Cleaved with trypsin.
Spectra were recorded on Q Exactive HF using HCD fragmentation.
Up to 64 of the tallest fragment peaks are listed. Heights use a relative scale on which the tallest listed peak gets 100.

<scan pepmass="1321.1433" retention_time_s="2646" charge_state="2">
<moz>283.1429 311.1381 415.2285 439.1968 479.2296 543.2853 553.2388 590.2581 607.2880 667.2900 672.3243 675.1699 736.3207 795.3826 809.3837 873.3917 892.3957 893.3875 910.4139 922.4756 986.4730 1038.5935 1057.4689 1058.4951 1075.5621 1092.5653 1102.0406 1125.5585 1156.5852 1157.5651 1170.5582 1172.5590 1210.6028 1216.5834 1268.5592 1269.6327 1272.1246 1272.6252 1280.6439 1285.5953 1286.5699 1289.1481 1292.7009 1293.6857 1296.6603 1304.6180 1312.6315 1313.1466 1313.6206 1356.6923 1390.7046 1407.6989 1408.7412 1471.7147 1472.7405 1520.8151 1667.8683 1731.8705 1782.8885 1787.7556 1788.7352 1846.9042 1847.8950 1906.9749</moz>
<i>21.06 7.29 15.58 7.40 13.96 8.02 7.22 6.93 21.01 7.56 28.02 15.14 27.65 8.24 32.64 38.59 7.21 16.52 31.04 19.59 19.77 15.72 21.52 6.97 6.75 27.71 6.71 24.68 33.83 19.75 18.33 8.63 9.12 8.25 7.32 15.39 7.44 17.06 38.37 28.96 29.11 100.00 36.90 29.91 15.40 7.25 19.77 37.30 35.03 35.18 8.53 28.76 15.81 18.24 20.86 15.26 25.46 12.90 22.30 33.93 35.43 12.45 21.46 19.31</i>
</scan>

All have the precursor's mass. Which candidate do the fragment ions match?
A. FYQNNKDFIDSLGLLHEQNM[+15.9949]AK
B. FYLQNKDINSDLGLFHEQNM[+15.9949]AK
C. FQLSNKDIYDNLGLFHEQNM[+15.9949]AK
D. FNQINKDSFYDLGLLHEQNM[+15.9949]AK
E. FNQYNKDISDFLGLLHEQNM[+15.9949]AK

(A)
Per candidate, the matched b and y ions number 20 for A, 6 for B, 4 for C, 6 for D and 12 for E.

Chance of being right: 0.99
Assignments:
283.14: a(2)
311.14: b(2)
415.23: y(4)-CH4SO
439.20: b(3)
479.23: y(4)
543.29: y(5)-CH4SO
553.24: b(4)
590.26: y(5)-NH3
607.29: y(5)
667.29: b(5)
736.32: y(6)
795.38: b(6)
873.39: y(7)
892.40: b(7)-H2O
893.39: b(7)-NH3
910.41: b(7)
922.48: y(8)-CH4SO
986.47: y(8)
1057.47: b(8)
1102.04: y(19)(2+)
1156.59: y(10)
1157.57: y(20)-NH3(2+)
1170.56: b(9)
1268.56: b(10)-NH3
1285.60: b(10)
1289.15: precursor-CH4SO(2+)
1292.70: y(12)-CH4SO
1312.63: precursor-NH3(2+)
1356.69: y(12)
1471.71: y(13)
1520.82: y(14)-CH4SO
1667.87: y(15)-CH4SO
1731.87: y(15)
1846.90: y(16)
1847.90: y(16) M+1